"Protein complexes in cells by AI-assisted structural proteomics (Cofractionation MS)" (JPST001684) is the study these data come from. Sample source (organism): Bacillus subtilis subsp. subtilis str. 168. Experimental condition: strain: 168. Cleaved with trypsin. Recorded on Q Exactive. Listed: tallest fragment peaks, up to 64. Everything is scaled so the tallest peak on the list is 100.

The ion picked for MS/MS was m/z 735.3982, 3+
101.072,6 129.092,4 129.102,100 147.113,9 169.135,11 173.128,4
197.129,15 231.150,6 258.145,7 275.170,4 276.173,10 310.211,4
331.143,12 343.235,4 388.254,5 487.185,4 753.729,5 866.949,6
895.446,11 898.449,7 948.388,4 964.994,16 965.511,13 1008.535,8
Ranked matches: unknown
Precursor neutral mass: 2203.173 Da